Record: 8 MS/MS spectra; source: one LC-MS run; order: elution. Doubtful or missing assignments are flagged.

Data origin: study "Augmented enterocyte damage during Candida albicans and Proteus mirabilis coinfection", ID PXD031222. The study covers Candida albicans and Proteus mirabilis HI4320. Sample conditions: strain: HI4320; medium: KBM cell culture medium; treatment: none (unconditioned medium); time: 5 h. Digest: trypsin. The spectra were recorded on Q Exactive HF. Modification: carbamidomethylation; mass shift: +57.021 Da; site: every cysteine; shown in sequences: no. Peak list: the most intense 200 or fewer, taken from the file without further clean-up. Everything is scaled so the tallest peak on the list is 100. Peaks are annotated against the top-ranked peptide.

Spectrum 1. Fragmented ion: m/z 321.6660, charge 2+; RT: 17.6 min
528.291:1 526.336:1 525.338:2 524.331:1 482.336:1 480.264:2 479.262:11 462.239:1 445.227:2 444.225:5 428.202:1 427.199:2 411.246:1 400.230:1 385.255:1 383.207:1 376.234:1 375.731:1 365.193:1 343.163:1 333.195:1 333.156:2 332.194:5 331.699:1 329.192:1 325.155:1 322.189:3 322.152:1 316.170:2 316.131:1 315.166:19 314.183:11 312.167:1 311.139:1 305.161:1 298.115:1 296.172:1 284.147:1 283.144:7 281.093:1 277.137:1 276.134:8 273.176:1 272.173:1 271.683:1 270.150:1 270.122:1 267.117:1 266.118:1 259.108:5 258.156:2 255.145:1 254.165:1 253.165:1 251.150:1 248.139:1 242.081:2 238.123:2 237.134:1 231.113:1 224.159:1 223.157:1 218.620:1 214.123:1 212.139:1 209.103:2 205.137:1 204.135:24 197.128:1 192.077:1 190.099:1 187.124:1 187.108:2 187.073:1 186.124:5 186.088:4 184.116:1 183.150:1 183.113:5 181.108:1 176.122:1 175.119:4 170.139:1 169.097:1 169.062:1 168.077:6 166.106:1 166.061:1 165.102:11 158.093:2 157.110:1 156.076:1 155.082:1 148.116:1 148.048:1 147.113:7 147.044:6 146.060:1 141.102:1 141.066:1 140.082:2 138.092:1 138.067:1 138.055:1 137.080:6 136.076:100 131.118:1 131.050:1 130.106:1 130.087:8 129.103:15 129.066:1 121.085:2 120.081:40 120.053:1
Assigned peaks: -
Possible identities: unknown

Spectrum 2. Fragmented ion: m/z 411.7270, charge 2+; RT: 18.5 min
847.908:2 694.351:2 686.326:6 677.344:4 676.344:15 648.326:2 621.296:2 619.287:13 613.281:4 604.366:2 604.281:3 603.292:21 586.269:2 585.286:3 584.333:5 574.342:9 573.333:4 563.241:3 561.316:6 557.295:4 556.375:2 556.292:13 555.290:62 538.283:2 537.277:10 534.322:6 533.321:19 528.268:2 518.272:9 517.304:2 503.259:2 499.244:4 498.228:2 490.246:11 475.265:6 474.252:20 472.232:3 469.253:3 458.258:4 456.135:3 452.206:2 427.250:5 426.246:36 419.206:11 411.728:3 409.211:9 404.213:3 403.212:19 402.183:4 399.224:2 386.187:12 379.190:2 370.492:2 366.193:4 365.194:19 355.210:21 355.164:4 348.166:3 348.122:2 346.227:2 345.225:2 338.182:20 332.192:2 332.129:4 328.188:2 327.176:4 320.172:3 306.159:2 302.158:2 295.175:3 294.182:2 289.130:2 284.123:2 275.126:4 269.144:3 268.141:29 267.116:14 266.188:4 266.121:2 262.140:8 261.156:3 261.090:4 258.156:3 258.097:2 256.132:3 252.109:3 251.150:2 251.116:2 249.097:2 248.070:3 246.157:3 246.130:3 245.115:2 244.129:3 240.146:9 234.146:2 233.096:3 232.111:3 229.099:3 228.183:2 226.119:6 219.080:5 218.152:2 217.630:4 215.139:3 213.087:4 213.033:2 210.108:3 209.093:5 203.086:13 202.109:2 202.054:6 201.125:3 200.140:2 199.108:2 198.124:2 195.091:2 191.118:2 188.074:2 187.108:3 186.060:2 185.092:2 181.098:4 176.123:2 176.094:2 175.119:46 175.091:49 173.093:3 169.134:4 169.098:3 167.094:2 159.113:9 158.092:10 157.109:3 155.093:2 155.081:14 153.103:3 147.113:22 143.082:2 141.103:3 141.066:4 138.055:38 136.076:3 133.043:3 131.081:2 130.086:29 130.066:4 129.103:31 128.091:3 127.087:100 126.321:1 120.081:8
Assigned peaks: -
Possible identities: unassigned

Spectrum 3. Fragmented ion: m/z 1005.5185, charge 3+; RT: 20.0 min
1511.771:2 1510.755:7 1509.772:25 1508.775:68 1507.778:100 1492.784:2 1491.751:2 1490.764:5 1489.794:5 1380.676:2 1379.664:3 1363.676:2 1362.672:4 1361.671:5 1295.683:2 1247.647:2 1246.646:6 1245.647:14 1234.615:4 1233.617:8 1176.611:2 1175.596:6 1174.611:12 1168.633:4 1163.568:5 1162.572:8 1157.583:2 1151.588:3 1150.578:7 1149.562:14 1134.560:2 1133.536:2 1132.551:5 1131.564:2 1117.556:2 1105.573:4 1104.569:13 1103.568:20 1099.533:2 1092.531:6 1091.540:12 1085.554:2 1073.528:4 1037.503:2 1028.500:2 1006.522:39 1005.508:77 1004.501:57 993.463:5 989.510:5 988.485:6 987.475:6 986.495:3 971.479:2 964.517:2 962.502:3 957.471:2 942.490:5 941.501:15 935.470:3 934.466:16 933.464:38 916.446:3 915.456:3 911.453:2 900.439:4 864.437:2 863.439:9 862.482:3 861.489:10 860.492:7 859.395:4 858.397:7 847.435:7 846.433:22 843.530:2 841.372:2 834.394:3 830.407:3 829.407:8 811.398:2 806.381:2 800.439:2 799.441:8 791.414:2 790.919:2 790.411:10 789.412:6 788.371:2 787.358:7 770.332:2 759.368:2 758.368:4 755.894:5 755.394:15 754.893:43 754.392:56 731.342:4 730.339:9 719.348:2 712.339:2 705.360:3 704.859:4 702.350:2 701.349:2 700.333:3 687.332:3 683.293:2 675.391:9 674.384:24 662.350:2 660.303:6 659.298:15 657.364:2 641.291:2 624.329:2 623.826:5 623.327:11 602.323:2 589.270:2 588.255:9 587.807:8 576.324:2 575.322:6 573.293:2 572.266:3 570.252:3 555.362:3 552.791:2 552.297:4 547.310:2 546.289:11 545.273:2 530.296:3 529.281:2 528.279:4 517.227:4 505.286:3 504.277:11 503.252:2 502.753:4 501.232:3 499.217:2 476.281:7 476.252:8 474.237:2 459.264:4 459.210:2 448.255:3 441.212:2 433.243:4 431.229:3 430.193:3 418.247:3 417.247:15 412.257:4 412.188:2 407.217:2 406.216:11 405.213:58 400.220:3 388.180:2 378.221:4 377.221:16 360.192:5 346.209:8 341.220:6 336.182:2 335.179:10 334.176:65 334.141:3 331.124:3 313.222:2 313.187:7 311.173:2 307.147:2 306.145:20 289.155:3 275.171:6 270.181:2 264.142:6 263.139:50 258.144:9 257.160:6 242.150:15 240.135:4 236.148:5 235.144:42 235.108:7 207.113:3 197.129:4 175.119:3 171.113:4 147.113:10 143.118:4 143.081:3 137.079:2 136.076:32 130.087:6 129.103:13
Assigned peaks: -
Possible identities: unassigned

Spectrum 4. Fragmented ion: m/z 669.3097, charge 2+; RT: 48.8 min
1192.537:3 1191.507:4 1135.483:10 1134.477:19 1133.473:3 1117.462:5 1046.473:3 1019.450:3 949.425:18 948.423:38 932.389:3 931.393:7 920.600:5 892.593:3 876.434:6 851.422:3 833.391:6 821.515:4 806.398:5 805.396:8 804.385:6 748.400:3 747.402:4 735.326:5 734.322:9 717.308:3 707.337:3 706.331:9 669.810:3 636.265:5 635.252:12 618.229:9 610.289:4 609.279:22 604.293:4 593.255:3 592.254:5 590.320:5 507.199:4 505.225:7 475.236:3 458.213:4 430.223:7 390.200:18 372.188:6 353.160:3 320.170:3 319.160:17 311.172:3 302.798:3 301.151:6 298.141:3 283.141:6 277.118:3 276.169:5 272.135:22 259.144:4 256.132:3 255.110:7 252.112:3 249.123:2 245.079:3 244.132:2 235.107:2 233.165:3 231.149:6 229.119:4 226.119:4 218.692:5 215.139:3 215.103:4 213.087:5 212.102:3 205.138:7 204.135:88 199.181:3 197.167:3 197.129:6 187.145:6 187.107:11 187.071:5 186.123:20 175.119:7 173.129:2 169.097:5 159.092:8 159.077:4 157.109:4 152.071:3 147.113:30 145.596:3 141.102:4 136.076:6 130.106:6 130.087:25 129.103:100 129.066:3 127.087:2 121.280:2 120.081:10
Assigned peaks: -
Possible identities: unidentified

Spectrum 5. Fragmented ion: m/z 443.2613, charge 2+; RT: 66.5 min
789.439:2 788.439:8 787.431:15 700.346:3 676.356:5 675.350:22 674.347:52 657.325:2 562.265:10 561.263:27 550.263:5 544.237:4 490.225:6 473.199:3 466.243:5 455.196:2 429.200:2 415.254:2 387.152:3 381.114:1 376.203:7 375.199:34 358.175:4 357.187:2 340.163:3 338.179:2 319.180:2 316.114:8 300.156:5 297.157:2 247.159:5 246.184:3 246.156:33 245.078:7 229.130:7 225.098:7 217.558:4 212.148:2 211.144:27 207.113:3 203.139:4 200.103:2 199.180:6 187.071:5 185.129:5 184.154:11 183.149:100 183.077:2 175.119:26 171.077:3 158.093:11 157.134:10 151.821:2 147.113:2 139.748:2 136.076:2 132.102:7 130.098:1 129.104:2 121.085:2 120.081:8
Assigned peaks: -
Possible identities: no reliable match

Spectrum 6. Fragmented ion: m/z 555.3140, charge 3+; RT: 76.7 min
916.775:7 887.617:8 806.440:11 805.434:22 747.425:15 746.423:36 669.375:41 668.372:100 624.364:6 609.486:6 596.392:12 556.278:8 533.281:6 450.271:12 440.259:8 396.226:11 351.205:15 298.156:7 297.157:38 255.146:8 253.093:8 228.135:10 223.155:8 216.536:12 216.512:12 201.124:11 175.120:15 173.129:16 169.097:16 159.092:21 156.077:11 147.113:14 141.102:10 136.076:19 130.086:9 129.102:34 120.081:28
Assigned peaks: -
Possible identities: no peptide assigned

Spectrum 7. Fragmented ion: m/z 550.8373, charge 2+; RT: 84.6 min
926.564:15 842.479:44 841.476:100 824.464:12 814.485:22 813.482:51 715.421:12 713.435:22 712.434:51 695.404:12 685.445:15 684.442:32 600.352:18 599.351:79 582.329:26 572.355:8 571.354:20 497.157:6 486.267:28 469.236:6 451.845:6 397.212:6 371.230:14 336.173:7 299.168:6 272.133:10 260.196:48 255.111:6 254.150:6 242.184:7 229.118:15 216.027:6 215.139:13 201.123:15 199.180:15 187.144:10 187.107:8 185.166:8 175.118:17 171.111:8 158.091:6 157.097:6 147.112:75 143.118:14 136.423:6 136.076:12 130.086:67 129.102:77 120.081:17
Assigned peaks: -
Possible identities: unidentified

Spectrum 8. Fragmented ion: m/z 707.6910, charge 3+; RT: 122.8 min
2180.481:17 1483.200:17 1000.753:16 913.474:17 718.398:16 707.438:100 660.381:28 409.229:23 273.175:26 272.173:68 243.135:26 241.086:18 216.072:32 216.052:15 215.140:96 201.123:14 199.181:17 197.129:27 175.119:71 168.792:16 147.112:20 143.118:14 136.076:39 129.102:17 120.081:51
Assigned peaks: -
Possible identities: no reliable match